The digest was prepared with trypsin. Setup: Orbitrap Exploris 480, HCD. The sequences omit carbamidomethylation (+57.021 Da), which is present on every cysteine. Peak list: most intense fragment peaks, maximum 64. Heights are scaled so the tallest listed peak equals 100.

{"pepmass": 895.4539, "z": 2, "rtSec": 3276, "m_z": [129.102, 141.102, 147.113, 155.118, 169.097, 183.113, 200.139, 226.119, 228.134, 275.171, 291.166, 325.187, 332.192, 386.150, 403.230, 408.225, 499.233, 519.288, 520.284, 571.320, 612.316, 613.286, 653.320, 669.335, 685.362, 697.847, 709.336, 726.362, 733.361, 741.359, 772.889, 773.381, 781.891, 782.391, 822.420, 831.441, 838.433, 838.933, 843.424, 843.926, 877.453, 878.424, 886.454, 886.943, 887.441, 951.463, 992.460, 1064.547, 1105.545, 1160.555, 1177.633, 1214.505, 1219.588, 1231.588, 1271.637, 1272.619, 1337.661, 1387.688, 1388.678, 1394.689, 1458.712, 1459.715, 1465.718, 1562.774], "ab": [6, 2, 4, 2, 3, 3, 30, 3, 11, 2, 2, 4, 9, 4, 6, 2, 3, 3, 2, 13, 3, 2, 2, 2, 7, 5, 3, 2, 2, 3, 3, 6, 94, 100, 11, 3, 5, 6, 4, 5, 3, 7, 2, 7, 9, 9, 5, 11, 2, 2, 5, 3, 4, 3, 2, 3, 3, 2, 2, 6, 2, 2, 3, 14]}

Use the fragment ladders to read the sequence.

The precursor at m/z 895.4539 with charge 2+ has a neutral mass of 1788.893 Da.

y ladder (C-terminus first), start = water + proton (19.018):
y1 147.113: +128.095 = K
y2 275.171: +128.058 = Q
y3 332.192: +57.021 = G
y4 403.230: +71.038 = A
y6 571.320: +168.090 = a gap that could be A + P
y7 685.362: +114.042 = N
y8 822.420: +137.058 = H
y9 951.463: +129.043 = E
y10 1064.547: +113.084 = L/I
y11 1177.633: +113.086 = L/I
y12 1337.661: +160.028 = C(+57.02)
y13 1394.689: +57.028 = G
y14 1465.718: +71.029 = A
y15 1562.774: +97.056 = P
Going from the last y ion to the whole peptide (MH+): 227.13 = a gap that could be A + R, or L/I + N, or Q + V

The b series goes from the N-terminus, and its starting value is a proton (1.007):
b2 228.134: +227.127 = a gap that could be A + R, or L/I + N, or Q + V
b3 325.187: +97.053 = P
b? 726.362: +401.175 = an open gap
b? 1105.545: +379.183 = an open gap
b? 1219.588: +114.043 = N
b? 1387.688: +168.100 = a gap that could be A + P
b? 1458.712: +71.024 = A
Mass difference, last b ion to MH+ minus H2O: 313.18 = an open gap

Putting the steps together: [227.127 Da]PAGCLLEHN[168.100 Da]AGQK. This is not a full sequence. Each L may be isoleucine.

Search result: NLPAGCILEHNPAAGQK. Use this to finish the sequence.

NL weighs 227.127, for the gap of 227.127.
PA weighs 168.090, for the gap of 168.100.
The whole peptide comes to 1788.894 Da, against 1788.893 measured.

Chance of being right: 99%
Ion assignments: y1 at 147.113, y2 at 275.171, y3 at 332.192, y4 at 403.230, y6 at 571.320, y7 at 685.362, y8 at 822.420, y9 at 951.463, y10 at 1064.547, y11 at 1177.633, y12 at 1337.661, y12^2+ at 669.335, y13 at 1394.689, y13^2+ at 697.847, y14 at 1465.718, y14^2+ at 733.361, y15 at 1562.774, y15^2+ at 781.891, y16^2+ at 838.433, b2 at 228.134, b3 at 325.187, b7 at 726.362, b10 at 1105.545, b11 at 1219.588, b13 at 1387.688, b14 at 1458.712, y1-18 at 129.102, y15-18^2+ at 772.889, y15-17^2+ at 773.381, b7-17 at 709.336, a2 at 200.139, precursor-18^2+ at 886.454, precursor-17^2+ at 886.943, int(PA-28) at 141.102, int(PA) at 169.097, int(PAG) at 226.119, int(PAGC) at 386.150, int(PAGCI) at 499.233, int(PAGCIL) at 612.316, y15^2+ 13C at 782.391, y16^2+ 13C at 838.933, precursor-17^2+ 13C at 887.441, b14 13C at 1459.715